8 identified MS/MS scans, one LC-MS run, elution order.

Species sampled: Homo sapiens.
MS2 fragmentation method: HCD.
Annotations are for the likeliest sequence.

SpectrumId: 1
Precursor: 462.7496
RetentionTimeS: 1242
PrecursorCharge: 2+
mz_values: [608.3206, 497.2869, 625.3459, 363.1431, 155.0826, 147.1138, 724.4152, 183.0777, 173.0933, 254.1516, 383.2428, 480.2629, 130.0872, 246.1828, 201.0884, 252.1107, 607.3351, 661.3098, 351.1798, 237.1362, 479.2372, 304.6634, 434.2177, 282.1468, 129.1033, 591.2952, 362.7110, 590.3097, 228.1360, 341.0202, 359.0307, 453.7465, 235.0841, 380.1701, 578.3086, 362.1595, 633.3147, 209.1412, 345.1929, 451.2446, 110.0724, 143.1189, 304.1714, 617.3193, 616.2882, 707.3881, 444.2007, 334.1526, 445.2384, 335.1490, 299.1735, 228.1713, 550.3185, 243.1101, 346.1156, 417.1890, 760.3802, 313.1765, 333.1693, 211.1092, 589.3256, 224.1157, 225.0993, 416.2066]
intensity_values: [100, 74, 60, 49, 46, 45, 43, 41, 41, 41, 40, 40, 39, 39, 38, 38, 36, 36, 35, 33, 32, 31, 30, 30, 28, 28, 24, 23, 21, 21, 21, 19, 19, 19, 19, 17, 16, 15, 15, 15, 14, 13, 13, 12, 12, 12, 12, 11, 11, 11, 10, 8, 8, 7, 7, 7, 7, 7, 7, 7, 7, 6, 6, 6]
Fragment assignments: y5-NH3 = 608.3206, y4 = 497.2869, y5 = 625.3459, y1 = 147.1138, y6 = 724.4152, b2-H2O = 183.0777, a2 = 173.0933, y3 = 383.2428, y4-NH3 = 480.2629, y1-NH3 = 130.0872, y2 = 246.1828, b2 = 201.0884, internal-NH = 252.1107, b6-H2O = 661.3098, internal-NHV = 351.1798, internal-HV = 237.1362, internal-VQNH = 479.2372, y5-NH3 2+ = 304.6634, b3-H2O = 282.1468, y1-H2O = 129.1033, y6 2+ = 362.7110, internal-VQ = 228.1360, p-H2O 2+ = 453.7465, internal-QNH = 380.1701, internal-HV-CO = 209.1412, imm. H = 110.0724, y6-NH3 = 707.3881, internal-AVQ = 299.1735, y2-H2O = 228.1713, internal-QN = 243.1101, b7-H2O = 760.3802, y5 2+ = 313.1765, internal-NH-CO = 224.1157
What it could be:
#1 EAVQNHVK, probability 0.99
Calculated mass: 923.4825 Da; Precursor error: +2.3 ppm; Matched intensity: 65%; Cleavages seen: 6 of 7; Protein: Thioredoxin reductase 2, mitochondrial (TXNRD2, Q9NNW7); Protein's organism: Homo sapiens

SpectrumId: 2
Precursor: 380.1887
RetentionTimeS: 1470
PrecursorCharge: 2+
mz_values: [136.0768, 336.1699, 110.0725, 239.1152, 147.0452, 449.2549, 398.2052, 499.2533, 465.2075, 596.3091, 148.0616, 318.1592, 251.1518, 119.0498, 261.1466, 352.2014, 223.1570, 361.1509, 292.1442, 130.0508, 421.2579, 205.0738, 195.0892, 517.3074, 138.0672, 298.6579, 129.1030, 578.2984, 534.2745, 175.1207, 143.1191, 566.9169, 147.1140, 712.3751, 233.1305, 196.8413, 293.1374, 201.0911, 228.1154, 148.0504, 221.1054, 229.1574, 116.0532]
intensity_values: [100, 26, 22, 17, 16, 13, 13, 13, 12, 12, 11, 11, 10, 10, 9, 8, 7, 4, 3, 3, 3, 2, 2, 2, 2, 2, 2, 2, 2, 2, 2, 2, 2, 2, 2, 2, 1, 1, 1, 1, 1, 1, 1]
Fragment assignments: imm. Y = 136.0768, internal-PTH = 336.1699, imm. H = 110.0725, internal-TH = 239.1152, internal-PTHI = 449.2549, y3 = 398.2052, y4 = 499.2533, y5 = 596.3091, y1 = 148.0616, internal-PTH-H2O = 318.1592, internal-HI = 251.1518, y2 = 261.1466, internal-THI = 352.2014, internal-HI-CO = 223.1570, y1-H2O = 130.0508, y5 2+ = 298.6579, y5-H2O = 578.2984, a2 = 233.1305, internal-TH-H2O = 221.1054
What it could be:
#1 YPTHIE, probability 0.99
Calculated mass: 758.3599 Da; Precursor error: +3.9 ppm; Matched intensity: 78%; Cleavages seen: 5 of 5; Protein: Thioredoxin reductase 2, mitochondrial (TXNRD2, Q9NNW7); Protein's organism: Homo sapiens

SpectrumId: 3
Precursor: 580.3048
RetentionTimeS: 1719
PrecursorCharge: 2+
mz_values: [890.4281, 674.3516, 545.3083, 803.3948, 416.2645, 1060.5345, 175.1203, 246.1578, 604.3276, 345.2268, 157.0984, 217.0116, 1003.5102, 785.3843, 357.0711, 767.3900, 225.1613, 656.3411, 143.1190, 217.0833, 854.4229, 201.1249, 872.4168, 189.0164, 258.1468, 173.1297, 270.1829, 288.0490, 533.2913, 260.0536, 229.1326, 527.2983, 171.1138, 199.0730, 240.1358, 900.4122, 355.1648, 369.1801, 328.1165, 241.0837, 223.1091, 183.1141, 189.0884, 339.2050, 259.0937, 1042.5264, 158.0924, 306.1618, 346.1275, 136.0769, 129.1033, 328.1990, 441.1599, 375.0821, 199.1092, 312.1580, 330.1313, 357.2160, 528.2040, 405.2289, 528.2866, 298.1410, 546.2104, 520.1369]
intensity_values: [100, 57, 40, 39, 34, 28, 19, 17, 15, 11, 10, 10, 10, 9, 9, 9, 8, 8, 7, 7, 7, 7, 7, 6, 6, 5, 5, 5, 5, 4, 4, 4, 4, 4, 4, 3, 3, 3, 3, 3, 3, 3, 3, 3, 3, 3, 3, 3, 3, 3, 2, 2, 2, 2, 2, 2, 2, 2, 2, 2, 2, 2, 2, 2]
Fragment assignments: y8 = 890.4281, y6 = 674.3516, y5 = 545.3083, y7 = 803.3948, y4 = 416.2645, y10 = 1060.5345, y1 = 175.1203, y2 = 246.1578, y3 = 345.2268, b2 = 157.0984, y9 = 1003.5102, y7-H2O = 785.3843, y6-H2O = 656.3411, internal-GL-CO = 143.1190, internal-SE = 217.0833, internal-LS = 201.1249, y8-H2O = 872.4168, internal-GLS = 258.1468, internal-LS-CO = 173.1297, b3 = 270.1829, y2-NH3 = 229.1326, y5-H2O = 527.2983, internal-GL = 171.1138, internal-SE-H2O = 199.0730, internal-GLS-H2O = 240.1358, internal-SEE-H2O = 328.1165, internal-EE-H2O = 241.0837, internal-LS-H2O = 183.1141, internal-SE-CO = 189.0884, b4-H2O = 339.2050, internal-EE = 259.0937, y10-H2O = 1042.5264, y1-NH3 = 158.0924, internal-SEE = 346.1275, a2 = 129.1033, y3-NH3 = 328.1990, internal-EEA = 330.1313, b4 = 357.2160, y5-NH3 = 528.2866
What it could be:
#1 VGLSEEEAVAR, probability 0.99
Calculated mass: 1158.5881 Da; Precursor error: +6.0 ppm; Matched intensity: 81%; Cleavages seen: 10 of 10; Protein: Thioredoxin reductase 2, mitochondrial (TXNRD2, Q9NNW7); Protein's organism: Homo sapiens

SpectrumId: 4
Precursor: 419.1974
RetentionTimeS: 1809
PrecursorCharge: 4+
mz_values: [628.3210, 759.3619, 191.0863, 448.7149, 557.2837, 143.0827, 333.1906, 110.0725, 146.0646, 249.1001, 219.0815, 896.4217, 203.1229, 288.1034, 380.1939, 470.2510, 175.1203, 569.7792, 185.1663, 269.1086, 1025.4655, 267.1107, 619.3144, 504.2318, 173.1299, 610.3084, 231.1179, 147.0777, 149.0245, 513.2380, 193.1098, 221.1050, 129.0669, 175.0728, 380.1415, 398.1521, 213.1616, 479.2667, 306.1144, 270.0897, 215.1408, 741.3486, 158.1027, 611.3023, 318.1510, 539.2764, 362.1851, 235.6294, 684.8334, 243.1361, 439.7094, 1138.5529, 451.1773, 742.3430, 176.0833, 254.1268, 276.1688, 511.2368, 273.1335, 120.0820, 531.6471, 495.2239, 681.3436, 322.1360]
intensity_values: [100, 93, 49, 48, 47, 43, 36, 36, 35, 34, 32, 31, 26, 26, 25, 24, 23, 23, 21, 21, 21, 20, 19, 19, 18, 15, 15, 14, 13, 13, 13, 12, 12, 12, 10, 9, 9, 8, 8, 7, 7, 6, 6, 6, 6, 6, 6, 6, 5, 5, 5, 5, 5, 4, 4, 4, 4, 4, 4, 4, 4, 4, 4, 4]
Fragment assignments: y6 = 628.3210, y7 = 759.3619, a2 = 191.0863, y8 2+ = 448.7149, y5 = 557.2837, y3 = 333.1906, imm. H = 110.0725, internal-EH-H2O = 249.1001, b2 = 219.0815, y8 = 896.4217, internal-MV-CO = 203.1229, b3-H2O = 288.1034, internal-IEH = 380.1939, y4 = 470.2510, y1 = 175.1203, y10 2+ = 569.7792, internal-VI-CO = 185.1663, internal-HM = 269.1086, y9 = 1025.4655, internal-EH = 267.1107, y11 2+ = 619.3144, y9-H2O 2+ = 504.2318, y6-H2O = 610.3084, internal-MV = 231.1179, internal-SS-CO = 147.0777, y9 2+ = 513.2380, internal-SS = 175.0728, internal-EHM-H2O = 380.1415, internal-EHM = 398.1521, internal-VI = 213.1616, internal-VIEH = 479.2667, b3 = 306.1144, internal-IE-CO = 215.1408, y7-H2O = 741.3486, internal-SMV = 318.1510, y5-H2O = 539.2764, internal-IEH-H2O = 362.1851, y4 2+ = 235.6294, y12 2+ = 684.8334, internal-IE = 243.1361, y8-H2O 2+ = 439.7094, y10 = 1138.5529, y7-NH3 = 742.3430, y2 = 276.1688, internal-IEHM = 511.2368
What it could be:
#1 MSSMVIEHMASHGTR, probability 0.99
Calculated mass: 1672.7484 Da; Precursor error: +7.2 ppm; Matched intensity: 83%; Cleavages seen: 13 of 14; Protein: Thioredoxin reductase 2, mitochondrial (TXNRD2, Q9NNW7); Protein's organism: Homo sapiens

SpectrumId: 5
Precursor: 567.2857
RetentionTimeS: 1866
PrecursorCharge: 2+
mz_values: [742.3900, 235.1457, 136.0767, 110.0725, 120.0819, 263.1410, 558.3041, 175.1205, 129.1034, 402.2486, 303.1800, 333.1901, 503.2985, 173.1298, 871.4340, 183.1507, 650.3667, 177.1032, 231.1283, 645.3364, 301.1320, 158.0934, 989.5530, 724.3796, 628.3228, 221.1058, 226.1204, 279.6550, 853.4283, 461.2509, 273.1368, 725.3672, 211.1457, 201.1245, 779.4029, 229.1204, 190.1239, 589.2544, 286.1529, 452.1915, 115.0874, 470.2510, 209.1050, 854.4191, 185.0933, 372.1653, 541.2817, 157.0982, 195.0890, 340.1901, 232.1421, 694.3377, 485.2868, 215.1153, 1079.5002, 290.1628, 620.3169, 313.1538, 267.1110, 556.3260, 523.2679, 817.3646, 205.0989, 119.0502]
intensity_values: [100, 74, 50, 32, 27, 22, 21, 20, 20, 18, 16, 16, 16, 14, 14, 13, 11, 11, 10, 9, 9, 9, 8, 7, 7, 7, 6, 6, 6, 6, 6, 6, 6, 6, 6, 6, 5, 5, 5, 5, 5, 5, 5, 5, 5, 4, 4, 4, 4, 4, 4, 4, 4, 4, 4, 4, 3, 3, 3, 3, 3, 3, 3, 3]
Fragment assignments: y7 = 742.3900, a2 = 235.1457, imm. Y = 136.0767, b2 = 263.1410, y5 = 558.3041, y1 = 175.1205, y3 = 333.1901, y8 = 871.4340, y6 = 645.3364, y1-NH3 = 158.0934, y7-H2O = 724.3796, internal-PQ = 226.1204, y5 2+ = 279.6550, y8-H2O = 853.4283, y4 = 461.2509, y7-NH3 = 725.3672, internal-VE-CO = 201.1245, internal-VE = 229.1204, internal-PS = 185.0933, y5-NH3 = 541.2817, internal-PS-CO = 157.0982, internal-SPQ = 313.1538
What it could be:
#1 YVEPSPQGTR, probability 0.99
Calculated mass: 1132.5513 Da; Precursor error: +4.9 ppm; Matched intensity: 55%; Cleavages seen: 7 of 9; Protein: Thioredoxin reductase 2, mitochondrial (TXNRD2, Q9NNW7); Protein's organism: Homo sapiens

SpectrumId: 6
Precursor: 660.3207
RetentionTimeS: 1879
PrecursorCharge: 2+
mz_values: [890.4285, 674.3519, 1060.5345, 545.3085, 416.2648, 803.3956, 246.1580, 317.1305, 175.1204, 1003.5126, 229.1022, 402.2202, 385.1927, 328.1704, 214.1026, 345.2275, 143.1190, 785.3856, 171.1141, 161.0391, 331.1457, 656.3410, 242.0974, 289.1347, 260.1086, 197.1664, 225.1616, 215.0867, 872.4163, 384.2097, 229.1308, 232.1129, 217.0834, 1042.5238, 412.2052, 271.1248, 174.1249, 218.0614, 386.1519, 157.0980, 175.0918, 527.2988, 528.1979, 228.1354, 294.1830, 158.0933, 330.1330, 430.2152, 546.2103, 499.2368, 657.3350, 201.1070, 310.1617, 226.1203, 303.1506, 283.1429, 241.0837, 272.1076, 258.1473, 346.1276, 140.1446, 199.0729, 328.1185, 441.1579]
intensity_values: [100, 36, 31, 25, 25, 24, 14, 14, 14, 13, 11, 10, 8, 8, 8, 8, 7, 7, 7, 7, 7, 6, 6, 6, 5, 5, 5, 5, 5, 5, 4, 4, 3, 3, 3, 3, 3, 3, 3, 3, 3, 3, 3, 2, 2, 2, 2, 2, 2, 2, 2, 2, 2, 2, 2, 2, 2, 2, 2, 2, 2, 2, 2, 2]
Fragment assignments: y8 = 890.4285, y6 = 674.3519, y10 = 1060.5345, y5 = 545.3085, y4 = 416.2648, y7 = 803.3956, y2 = 246.1580, b3 = 317.1305, y1 = 175.1204, y9 = 1003.5126, a4 = 402.2202, y3 = 345.2275, internal-GL-CO = 143.1190, y7-H2O = 785.3856, internal-GL = 171.1141, y6-H2O = 656.3410, b2-H2O = 242.0974, a3 = 289.1347, b2 = 260.1086, y8-H2O = 872.4163, y2-NH3 = 229.1308, a2 = 232.1129, internal-SE = 217.0834, y10-H2O = 1042.5238, b4-H2O = 412.2052, internal-VG = 157.0980, y5-H2O = 527.2988, y1-NH3 = 158.0933, internal-EEA = 330.1330, b4 = 430.2152, b5-H2O = 499.2368, internal-GLS = 258.1473, internal-SEE = 346.1276, internal-SE-H2O = 199.0729, internal-SEE-H2O = 328.1185
What it could be:
#1 C[+57.0215]VGLSEEEAVAR, probability 0.99
Calculated mass: 1318.6187 Da; Precursor error: +6.2 ppm; Matched intensity: 78%; Cleavages seen: 10 of 11; Protein: Thioredoxin reductase 2, mitochondrial (TXNRD2, Q9NNW7); Protein's organism: Homo sapiens

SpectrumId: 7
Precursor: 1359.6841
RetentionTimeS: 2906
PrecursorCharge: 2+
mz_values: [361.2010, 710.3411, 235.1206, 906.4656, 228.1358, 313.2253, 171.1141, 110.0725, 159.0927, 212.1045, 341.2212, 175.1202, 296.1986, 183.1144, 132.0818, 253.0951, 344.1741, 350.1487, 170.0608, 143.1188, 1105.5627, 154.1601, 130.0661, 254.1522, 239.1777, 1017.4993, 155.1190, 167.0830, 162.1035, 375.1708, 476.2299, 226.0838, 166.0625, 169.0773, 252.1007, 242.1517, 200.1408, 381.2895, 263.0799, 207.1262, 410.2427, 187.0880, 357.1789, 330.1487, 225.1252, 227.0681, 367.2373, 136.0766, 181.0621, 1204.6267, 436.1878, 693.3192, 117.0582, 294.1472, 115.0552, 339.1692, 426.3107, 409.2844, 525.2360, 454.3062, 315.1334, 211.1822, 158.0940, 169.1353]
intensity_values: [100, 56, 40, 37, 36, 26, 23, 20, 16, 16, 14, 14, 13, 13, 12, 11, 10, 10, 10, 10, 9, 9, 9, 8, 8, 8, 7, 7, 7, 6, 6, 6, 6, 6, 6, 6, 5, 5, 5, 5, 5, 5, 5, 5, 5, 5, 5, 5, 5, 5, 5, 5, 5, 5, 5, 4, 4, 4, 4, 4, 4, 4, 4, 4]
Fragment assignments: y2 = 361.2010, y5 = 710.3411, internal-PH = 235.1206, y7 = 906.4656, b3 = 228.1358, a4 = 313.2253, b2 = 171.1141, imm. H = 110.0725, imm. W = 159.0927, internal-PN = 212.1045, b4 = 341.2212, y1 = 175.1202, internal-HD = 253.0951, y2-NH3 = 344.1741, internal-PHD = 350.1487, a2 = 143.1188, y9 = 1105.5627, y8-NH3 = 1017.4993, internal-PNY = 375.1708, y3 = 476.2299, internal-IQ = 242.1517, a3 = 200.1408, internal-PH-CO = 207.1262, internal-IQD = 357.1789, imm. Y = 136.0766, y10 = 1204.6267, y5-NH3 = 693.3192, a5 = 426.3107, b5 = 454.3062, internal-QDA = 315.1334, y1-NH3 = 158.0940
What it could be:
#1 LGGLIQDAPNYGWEVAQPVPHDWR, probability 0.90
Calculated mass: 2717.3350 Da; Precursor error: +6.8 ppm; Matched intensity: 71%; Cleavages seen: 11 of 23; Protein: Thioredoxin reductase 2, mitochondrial (TXNRD2, Q9NNW7); Protein's organism: Homo sapiens

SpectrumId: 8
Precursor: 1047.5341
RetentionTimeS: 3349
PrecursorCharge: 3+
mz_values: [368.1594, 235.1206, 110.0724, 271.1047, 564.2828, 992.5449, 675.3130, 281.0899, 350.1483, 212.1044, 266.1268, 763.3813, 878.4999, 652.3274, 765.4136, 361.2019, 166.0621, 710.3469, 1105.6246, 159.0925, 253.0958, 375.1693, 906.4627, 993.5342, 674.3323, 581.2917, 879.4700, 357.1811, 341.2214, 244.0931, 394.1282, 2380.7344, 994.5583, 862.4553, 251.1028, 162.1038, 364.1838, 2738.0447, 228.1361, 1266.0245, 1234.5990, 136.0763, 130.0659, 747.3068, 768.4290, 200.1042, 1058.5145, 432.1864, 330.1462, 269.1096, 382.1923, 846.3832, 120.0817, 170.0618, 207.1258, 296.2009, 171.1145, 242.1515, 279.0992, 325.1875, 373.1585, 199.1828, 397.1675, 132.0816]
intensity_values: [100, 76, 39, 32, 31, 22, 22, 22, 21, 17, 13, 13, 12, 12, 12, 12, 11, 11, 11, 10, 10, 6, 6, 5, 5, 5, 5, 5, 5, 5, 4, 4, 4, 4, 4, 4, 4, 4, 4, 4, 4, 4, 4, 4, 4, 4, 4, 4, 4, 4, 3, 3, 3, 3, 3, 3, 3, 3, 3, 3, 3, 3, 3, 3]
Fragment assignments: y3 = 368.1594, internal-PH = 235.1206, imm. H = 110.0724, y2 = 271.1047, y5 = 564.2828, b10 = 992.5449, y6-NH3 = 675.3130, y3-H2O = 350.1483, internal-PN = 212.1044, internal-HQ = 266.1268, y7 = 763.3813, b8 = 878.4999, b6 = 652.3274, b7 = 765.4136, b11 = 1105.6246, imm. W = 159.0925, y2-H2O = 253.0958, internal-PNY = 375.1693, y6-H2O = 674.3323, b5 = 581.2917, internal-IQD = 357.1811, internal-LLGG = 341.2214, internal-QD = 244.0931, y8 = 862.4553, b3-H2O = 364.1838, internal-LGG = 228.1361, y11 = 1234.5990, imm. Y = 136.0763, internal-QA = 200.1042, internal-MH = 269.1096, b3 = 382.1923, internal-PH-CO = 207.1258, internal-LG = 171.1145, internal-IQ = 242.1515, internal-QPV = 325.1875, internal-MHQ = 397.1675
What it could be:
#1 LMHQAALLGGLIQDAPNYGWEVAQPVPHD, probability 0.90
Calculated mass: 3139.5549 Da; Precursor error: +8.1 ppm; Matched intensity: 78%; Cleavages seen: 13 of 28; Protein: Thioredoxin reductase 2, mitochondrial (TXNRD2, Q9NNW7); Protein's organism: Homo sapiens